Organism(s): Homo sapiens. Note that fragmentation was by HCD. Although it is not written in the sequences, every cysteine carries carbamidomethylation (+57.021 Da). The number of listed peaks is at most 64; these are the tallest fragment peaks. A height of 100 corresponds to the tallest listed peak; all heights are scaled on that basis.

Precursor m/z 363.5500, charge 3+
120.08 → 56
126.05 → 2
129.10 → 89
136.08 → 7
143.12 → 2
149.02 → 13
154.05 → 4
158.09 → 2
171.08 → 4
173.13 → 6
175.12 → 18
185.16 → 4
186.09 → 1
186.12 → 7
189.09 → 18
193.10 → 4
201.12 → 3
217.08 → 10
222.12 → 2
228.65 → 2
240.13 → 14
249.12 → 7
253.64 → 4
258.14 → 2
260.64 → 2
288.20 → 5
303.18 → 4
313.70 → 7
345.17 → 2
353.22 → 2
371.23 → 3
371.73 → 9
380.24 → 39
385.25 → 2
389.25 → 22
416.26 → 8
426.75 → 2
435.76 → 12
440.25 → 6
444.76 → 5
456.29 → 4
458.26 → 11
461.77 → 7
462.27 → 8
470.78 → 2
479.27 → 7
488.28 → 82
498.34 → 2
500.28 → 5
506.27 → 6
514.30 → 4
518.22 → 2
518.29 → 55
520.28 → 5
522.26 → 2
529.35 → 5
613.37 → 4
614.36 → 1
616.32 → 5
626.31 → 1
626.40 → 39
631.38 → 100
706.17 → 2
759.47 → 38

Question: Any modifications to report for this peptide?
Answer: No.

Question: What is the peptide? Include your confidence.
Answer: {"ISEKLETLR": "high, 90%"}

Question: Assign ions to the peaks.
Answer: 175.12 (y1 +R), 288.20 (y2 +L), 389.25 (y3 +T), 518.29 (y4 +E), 631.38 (y5 +L), 759.47 (y6 +K), 380.24 (y6 2+), 444.76 (y7 2+ +E), 488.28 (y8 2+ +S), 201.12 (b2 +IS), 458.26 (b4 +EK), 158.09 (y1-NH3), 186.12 (y3-H2O 2+), 500.28 (y4-H2O), 613.37 (y5-H2O), 371.73 (y6-NH3 2+), 435.76 (y7-H2O 2+), 479.27 (y8-H2O 2+), 440.25 (b4-H2O), 173.13 (a2), 189.09 (SE-CO internal), 217.08 (SE internal), 240.13 (EK-H2O internal), 258.14 (EK internal), 345.17 (SEK internal), 353.22 (EKL-H2O internal), 371.23 (EKL internal)

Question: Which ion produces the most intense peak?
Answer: Assignment for m/z 631.38: y5, i.e. the last 5 residues (LETLR), charge 1+.

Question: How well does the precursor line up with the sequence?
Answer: The error is +4.1 ppm relative to the theoretical m/z of 363.5485.

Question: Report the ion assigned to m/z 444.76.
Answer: The peak at m/z 444.76 is the ion y7 2+, which here means the last 7 residues (EKLETLR), charge 2+.